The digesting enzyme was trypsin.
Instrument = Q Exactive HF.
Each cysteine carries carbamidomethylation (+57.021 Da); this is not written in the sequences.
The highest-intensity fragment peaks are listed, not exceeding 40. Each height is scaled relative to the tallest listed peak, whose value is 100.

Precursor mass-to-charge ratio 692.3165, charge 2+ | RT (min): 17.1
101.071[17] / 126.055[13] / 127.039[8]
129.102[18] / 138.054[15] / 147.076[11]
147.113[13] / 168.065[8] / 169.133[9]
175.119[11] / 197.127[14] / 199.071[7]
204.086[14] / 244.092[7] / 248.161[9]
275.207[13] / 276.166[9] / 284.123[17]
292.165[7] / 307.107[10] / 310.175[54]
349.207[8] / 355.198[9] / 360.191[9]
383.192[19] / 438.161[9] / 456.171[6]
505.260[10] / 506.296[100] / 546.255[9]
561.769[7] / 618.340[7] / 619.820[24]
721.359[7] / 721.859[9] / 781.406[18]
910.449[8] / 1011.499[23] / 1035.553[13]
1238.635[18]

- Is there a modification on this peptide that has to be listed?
  No modification to report.

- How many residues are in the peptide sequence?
  Residues: 11.

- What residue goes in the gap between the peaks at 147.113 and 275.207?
  Gap: 128.094 | Match: lysine (K) | Residue mass: 128.095

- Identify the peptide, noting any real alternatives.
  #1 EDQTEYLDDKK | 0.99

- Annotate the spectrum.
  1011.499 → y8
129.102 → y1-H2O
781.406 → y6
101.071 → imm. Q
275.207 → y2
147.113 → y1
505.260 → y4
910.449 → y7
618.340 → y5
561.769 → y9-NH3++
456.171 → b4-H2O